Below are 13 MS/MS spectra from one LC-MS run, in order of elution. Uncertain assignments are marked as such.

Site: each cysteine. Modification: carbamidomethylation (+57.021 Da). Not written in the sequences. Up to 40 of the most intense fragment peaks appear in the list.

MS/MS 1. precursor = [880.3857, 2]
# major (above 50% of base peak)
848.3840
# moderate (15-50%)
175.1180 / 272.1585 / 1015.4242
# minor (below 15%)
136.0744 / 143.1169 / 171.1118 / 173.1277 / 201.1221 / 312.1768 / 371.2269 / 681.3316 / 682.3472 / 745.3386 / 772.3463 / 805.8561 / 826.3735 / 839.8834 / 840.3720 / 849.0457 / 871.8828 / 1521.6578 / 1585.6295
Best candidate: TVAVYSEQDTGQM[+15.9949]HR and a sodium ion in place of a proton (+21.982 Da), position not fixed by the fragments [probable]
Fragment assignments: 136.07 = immonium Y, 143.12 = internal VA-CO, 171.11 = internal VA, 173.13 = a2, 175.12 = y1, 201.12 = b2, 272.16 = b3, 312.18 = y2, 371.23 = b4, 745.34 = y6, 772.35 = b7, 848.38 = p-CH4SO^2, 1015.42 = b9, 1521.66 = b14-CH4SO, 1585.63 = b14

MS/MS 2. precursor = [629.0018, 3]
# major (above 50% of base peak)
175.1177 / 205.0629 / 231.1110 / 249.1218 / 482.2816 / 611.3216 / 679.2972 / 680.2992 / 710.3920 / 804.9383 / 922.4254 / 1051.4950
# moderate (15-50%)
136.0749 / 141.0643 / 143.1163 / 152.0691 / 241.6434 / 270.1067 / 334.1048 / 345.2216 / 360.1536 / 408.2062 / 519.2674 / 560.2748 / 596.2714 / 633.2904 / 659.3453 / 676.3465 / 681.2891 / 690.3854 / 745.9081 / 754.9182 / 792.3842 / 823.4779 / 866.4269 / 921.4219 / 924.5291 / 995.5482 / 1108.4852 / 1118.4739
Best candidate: EFTQQNK[+14.0157]ATLVEHGIR [probable]
Precursor mass error: -0.9 ppm
Fragment assignments: 175.12 = y1, 241.64 = y4^2, 249.12 = a2, 345.22 = y3, 360.15 = b3-H2O, 482.28 = y4, 611.32 = y5, 690.39 = y12^2, 710.39 = y6, 745.91 = y13-NH3^2, 804.94 = y14^2, 823.48 = y7, 995.55 = y9

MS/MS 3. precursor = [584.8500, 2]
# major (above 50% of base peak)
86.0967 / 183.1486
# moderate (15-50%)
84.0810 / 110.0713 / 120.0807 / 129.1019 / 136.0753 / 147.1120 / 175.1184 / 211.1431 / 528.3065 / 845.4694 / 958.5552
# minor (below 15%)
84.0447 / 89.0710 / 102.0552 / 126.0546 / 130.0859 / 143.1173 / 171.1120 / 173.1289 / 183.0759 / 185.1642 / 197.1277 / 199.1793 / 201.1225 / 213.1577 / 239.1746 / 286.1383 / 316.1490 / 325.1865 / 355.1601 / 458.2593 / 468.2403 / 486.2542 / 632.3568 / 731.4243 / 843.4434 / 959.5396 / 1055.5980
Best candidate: IPLNVEK[+27.9949]SIK [probable]
Precursor mass error: -0.7 ppm
Fragment assignments: 84.04 = immonium E-H2O, 84.08 = immonium K-NH3, 86.10 = immonium L/I, 102.06 = immonium E, 129.10 = y1-H2O, 130.09 = y1-NH3, 147.11 = y1, 173.13 = internal SI-CO, 183.15 = a2, 201.12 = internal SI, 211.14 = b2, 286.14 = internal EK[+27.9949], 325.19 = internal PLN, 486.25 = internal EK[+27.9949]SI, 528.31 = y9^2, 632.36 = y5, 731.42 = y6, 845.47 = y7, 958.56 = y8, 1055.60 = y9

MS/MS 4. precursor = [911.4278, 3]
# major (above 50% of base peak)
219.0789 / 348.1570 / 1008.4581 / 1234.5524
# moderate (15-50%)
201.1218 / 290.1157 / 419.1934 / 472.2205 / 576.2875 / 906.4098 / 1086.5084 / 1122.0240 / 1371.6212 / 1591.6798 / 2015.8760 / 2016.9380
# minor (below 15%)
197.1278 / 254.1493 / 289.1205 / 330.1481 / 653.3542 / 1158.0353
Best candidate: SIM[+15.9949]AAAGVPVVEGYHGK[+27.9949]DQSDQCLR [possible]
Fragment assignments: 197.13 = internal VP, 201.12 = b2, 219.08 = internal M[+15.9949]A, 254.15 = internal GVP, 290.12 = internal M[+15.9949]AA, 330.15 = b3-H2O, 348.16 = b3, 419.19 = b4, 472.22 = b5-H2O, 576.29 = y4, 653.35 = b8-CH4SO, 906.41 = y7, 1008.46 = y17^2, 1086.51 = y19^2, 1122.02 = y20^2, 1234.55 = y10, 1371.62 = y11, 1591.68 = y13

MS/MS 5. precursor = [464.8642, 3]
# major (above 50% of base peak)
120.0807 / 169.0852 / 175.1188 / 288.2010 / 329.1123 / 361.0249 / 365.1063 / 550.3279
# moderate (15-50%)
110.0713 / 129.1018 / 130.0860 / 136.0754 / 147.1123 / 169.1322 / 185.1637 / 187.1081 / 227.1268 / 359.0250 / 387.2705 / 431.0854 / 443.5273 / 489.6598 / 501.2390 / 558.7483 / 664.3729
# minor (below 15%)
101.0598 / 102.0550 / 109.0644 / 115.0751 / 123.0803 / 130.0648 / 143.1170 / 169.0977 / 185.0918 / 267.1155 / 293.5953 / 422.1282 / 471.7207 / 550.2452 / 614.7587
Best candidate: M[+15.9949]EDALDNYVIR and a calcium ion in place of two protons (+37.947 Da), position not fixed by the fragments [probable]
Fragment assignments: 102.06 = immonium E, 136.08 = immonium Y, 175.12 = y1, 288.20 = y2, 387.27 = y3, 431.09 = internal D[+37.9469]NY, 443.53 = p-CH4SO^3, 501.24 = y8^2, 550.25 = y9-NH3^2, 550.33 = y4, 558.75 = y9^2, 614.76 = y10-NH3^2, 664.37 = y5

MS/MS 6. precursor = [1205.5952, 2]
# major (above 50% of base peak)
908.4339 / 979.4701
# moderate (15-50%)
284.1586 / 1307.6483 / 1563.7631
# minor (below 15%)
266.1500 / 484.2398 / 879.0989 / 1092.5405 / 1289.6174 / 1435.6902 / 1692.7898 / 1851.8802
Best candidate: YLSPVSAEGAQGGTIAP[+15.9949]M[+15.9949]TGTIEK [unlikely]
Fragment assignments: 266.15 = internal SPV-H2O, 284.16 = internal SPV, 484.24 = internal PVSAE, 908.43 = y8, 979.47 = y9, 1092.54 = y10, 1289.62 = y13-H2O, 1307.65 = y13, 1435.69 = y14, 1563.76 = y16, 1692.79 = y17

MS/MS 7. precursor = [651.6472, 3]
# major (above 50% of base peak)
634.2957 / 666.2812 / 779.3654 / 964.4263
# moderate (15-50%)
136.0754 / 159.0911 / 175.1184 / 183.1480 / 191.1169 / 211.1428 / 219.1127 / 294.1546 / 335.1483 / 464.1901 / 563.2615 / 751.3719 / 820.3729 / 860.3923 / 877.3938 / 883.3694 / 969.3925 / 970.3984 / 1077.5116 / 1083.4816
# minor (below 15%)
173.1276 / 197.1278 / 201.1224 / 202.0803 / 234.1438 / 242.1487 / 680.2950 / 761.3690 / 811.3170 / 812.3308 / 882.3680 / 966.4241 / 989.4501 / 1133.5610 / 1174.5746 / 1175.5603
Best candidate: HK[+27.9949]QEDIPISGWAVECR [probable]
Precursor mass error: -0.7 ppm
Fragment assignments: 159.09 = immonium W, 173.13 = internal IS-CO, 175.12 = y1, 183.15 = internal IP-CO, 201.12 = internal IS, 211.14 = internal IP, 294.15 = b2, 335.15 = y2, 464.19 = y3, 563.26 = y4, 634.30 = y5, 666.28 = b5, 751.37 = a6, 779.37 = b6, 820.37 = y6, 877.39 = y7, 964.43 = y8, 1077.51 = y9, 1133.56 = b10

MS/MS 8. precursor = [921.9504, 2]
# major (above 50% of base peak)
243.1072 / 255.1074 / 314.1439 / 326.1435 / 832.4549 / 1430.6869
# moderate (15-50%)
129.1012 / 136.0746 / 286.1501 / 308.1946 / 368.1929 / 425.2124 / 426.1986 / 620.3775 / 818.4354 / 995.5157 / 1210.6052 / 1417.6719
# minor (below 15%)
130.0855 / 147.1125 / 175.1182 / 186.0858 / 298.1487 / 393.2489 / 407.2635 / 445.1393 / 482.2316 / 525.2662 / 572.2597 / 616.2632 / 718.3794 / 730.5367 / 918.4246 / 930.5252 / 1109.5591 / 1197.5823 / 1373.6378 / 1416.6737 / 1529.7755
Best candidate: no peptide assigned

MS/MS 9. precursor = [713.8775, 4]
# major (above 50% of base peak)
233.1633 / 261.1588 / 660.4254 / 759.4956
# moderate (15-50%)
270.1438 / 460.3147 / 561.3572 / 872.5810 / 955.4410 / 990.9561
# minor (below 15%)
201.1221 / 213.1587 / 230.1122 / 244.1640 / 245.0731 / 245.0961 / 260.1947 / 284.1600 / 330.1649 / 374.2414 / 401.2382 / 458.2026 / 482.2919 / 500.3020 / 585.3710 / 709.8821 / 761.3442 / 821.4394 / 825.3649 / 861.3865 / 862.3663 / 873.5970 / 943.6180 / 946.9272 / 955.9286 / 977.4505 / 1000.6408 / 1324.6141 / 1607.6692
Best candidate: LFLNEDDKPHN[+0.9840]PM[+15.9949]VNAGAIVVTSLIK [possible]; else LFLN[+0.9840]EDDKPHNPM[+15.9949]VNAGAIVVTSLIK [possible]; else LFLNEDDKPHNPM[+15.9949]VN[+0.9840]AGAIVVTSLIK [unlikely]
These differ only in where the modification sits.
Fragment assignments for the leading candidate: 201.12 = internal VT, 213.16 = internal IV, 233.16 = a2, 245.10 = internal PM[+15.9949], 260.19 = y2, 261.16 = b2, 374.24 = b3, 401.24 = internal VTSL, 458.20 = internal PM[+15.9949]VN, 460.31 = y4, 561.36 = y5, 660.43 = y6, 759.50 = y7, 872.58 = y8, 943.62 = y9, 946.93 = b17-NH3^2, 955.44 = b17^2, 990.96 = b18^2, 1000.64 = y10, 1324.61 = b11

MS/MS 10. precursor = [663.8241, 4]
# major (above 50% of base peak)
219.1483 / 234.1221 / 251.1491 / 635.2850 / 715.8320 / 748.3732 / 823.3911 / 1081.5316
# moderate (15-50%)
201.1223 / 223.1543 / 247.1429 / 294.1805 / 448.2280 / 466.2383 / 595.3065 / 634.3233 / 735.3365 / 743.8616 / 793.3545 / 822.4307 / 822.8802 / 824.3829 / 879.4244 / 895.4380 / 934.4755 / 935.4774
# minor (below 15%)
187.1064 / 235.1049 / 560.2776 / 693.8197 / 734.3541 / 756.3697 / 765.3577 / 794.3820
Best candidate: unidentified

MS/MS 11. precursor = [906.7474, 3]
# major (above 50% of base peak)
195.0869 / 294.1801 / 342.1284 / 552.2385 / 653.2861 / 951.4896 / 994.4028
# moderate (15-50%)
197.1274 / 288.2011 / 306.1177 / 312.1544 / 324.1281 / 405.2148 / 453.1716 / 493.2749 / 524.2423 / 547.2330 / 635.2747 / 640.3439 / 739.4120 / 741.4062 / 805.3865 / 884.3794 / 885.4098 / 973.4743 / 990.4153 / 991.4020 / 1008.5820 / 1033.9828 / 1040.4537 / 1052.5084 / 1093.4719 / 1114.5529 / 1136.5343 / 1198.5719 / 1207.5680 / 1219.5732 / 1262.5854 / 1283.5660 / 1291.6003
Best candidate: not identified

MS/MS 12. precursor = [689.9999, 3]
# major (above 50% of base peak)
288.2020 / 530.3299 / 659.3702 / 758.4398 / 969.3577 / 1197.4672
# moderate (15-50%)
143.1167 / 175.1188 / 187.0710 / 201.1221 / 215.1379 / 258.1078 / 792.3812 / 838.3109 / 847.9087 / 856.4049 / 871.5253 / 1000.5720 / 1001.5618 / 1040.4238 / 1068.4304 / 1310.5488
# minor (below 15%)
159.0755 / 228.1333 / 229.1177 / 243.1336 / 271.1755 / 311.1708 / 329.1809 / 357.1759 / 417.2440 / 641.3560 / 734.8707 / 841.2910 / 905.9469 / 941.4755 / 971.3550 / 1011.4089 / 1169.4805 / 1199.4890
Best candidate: ADAVQDSEMVELVELEIR + a sodium ion in place of a proton (+21.982 Da) (site open) [probable]
Fragment assignments: 159.08 = a2, 175.12 = y1, 187.07 = b2, 201.12 = internal VE-CO, 215.14 = internal EL-CO, 228.13 = internal VQ, 229.12 = internal VE, 243.13 = internal EL, 258.11 = b3, 271.18 = y2-NH3, 288.20 = y2, 329.18 = a4, 357.18 = b4, 417.24 = y3, 530.33 = y4, 641.36 = y5-H2O, 659.37 = y5, 734.87 = y12^2, 758.44 = y6, 792.38 = y13^2, 838.31 = b8, 856.40 = y14^2, 871.53 = y7, 905.95 = y15^2, 969.36 = b9, 1000.57 = y8, 1040.42 = a10, 1068.43 = b10, 1169.48 = a11, 1197.47 = b11, 1310.55 = b12

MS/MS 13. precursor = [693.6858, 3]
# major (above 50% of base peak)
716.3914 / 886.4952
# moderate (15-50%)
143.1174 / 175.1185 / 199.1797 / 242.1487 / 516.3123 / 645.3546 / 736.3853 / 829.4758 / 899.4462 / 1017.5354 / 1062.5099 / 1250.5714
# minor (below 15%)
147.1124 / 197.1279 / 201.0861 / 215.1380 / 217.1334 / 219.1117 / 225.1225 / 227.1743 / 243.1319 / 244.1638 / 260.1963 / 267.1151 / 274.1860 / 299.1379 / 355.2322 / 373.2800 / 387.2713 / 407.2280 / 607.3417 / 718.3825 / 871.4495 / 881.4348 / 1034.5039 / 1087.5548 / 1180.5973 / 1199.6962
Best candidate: TK[+14.0157]YSLEYYMGLAEELVR [probable]
Precursor mass error: -1.9 ppm
Fragment assignments: 175.12 = y1, 201.09 = internal AE, 215.14 = internal LE-CO, 225.12 = internal LE-H2O, 242.15 = internal GLA, 243.13 = internal LE, 244.16 = b2, 274.19 = y2, 387.27 = y3, 407.23 = b3, 516.31 = y4, 607.34 = b5, 645.35 = y5, 716.39 = y6, 736.39 = b6, 829.48 = y7, 871.45 = a7, 881.43 = b7-H2O, 886.50 = y8, 899.45 = b7, 1017.54 = y9, 1062.51 = b8, 1180.60 = y10, 1250.57 = b10

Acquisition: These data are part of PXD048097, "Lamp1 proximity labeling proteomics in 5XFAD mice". The biological source of the sample is Mus musculus. Digestion was done with trypsin. Recorded with HCD fragmentation (instrument: Q Exactive).